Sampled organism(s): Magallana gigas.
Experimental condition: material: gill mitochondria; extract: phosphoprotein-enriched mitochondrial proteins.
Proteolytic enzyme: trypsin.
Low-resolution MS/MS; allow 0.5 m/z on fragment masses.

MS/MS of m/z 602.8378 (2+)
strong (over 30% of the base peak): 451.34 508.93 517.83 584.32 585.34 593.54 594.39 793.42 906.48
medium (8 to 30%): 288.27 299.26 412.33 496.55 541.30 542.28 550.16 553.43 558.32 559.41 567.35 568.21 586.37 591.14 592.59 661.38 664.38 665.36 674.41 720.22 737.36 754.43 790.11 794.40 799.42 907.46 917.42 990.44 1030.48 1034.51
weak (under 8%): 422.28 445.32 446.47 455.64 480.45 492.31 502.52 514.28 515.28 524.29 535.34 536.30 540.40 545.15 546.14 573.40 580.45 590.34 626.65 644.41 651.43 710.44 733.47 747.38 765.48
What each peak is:
- y2, 288.27
- b3, 299.26
- b4, 412.33
- y3, 451.34
- y8^2, 517.83
- b5-NH3, 524.29
- b5, 541.30
- y4, 550.16
- y9^2, 553.43
- precursor-H2O^2, 593.54
- y5, 664.38
- y5+i, 665.36
- b7-NH3, 737.36
- b7, 754.43
- y6, 793.42
- y6+i, 794.40
- y7, 906.48
- y7+i, 907.46
- b8, 917.42
- b9, 1030.48
- y8, 1034.51
Best candidate: VAQLENVYLR - almost certain
Mods: none | Explained intensity: 50% | From protein: Small nuclear ribonucleoprotein Sm D3 (CGI_10026510, K1QVD0) | Protein positions: 55-64 | Species: Magallana gigas | Measured neutral mass: 1203.661 Da | Order not fixed by the main ion series: none